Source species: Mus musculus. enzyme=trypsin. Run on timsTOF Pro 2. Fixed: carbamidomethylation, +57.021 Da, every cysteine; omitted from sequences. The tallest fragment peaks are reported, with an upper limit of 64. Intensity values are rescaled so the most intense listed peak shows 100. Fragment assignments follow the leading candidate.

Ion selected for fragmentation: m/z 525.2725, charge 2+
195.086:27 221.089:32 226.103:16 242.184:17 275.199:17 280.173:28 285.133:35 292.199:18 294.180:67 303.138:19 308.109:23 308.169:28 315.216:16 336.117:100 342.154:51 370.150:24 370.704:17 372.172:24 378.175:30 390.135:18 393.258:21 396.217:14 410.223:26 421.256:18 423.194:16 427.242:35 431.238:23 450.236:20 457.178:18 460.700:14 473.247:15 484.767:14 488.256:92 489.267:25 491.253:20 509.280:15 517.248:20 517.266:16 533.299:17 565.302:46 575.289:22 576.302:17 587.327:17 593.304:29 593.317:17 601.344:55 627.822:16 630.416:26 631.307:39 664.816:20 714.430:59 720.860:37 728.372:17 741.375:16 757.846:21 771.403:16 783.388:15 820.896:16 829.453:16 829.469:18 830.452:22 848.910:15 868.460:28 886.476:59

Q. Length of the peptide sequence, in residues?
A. Length: 9 residues.

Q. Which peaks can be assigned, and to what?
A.
221.089: b2+
294.180: y2+
308.169: internal LGH
336.117: b3+
342.154: internal GHF
421.256: internal LLGH
431.238: y3+
488.256: y4+
601.344: y5+
714.430: y6+
829.453: y7+
868.460: y8-H2O+
886.476: y8+

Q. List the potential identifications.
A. {"YGDLLGHFK": "99%"}